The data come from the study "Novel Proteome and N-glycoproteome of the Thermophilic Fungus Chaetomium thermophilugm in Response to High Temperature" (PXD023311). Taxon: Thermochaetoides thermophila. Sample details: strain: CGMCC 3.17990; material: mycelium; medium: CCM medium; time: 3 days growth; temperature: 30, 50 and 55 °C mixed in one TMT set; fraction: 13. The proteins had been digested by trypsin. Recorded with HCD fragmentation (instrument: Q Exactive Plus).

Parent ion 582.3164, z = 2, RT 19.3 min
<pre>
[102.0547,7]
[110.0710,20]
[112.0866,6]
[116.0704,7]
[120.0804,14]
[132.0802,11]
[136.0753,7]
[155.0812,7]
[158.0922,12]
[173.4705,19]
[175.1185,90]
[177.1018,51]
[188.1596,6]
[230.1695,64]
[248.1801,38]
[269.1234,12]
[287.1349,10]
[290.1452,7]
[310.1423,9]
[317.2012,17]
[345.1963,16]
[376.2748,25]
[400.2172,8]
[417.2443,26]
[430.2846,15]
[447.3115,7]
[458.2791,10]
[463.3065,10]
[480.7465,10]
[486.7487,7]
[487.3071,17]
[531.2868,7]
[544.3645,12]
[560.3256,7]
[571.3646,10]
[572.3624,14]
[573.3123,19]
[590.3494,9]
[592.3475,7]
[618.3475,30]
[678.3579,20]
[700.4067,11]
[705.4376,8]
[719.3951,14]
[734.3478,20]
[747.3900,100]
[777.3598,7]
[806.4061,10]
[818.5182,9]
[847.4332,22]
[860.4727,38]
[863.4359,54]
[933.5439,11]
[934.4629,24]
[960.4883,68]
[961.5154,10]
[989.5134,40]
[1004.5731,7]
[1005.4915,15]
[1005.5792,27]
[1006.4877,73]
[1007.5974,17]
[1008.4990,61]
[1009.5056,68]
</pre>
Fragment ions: b5+ at 747.3900, y1+ at 175.1185, tag ion at 230.1695, b7+ at 989.5134, b6+ at 860.4727, b4+ at 618.3475, y3+ at 417.2443, y7+ at 847.4332, y6+ at 734.3478, precursor-H2O++ at 573.3123, b3+ at 487.3071, b1+ at 317.2012, b2+ at 430.2846, a5+ at 719.3951, y1-NH3+ at 158.0922, a7+ at 961.5154, y2-NH3+ at 287.1349, a4+ at 590.3494, y3-NH3+ at 400.2172, Imm-E at 102.0547, Imm-R-NH3 at 112.0866
Proposed peptide: (tmt)-SLGMELER - firm, 99%
Mods: a TMT 6/10/11-plex tag on the N-terminus; Chemical formula: C46[13C]4H87N12[15N]O16S; Precursor error: -3.1 ppm; Source protein: Kinetochore protein Spc24 (CTHT_0030010, G0S8I5); Residues: 153-160; Precursor neutral mass: 1162.618 Da; Residues whose order the peaks leave open: none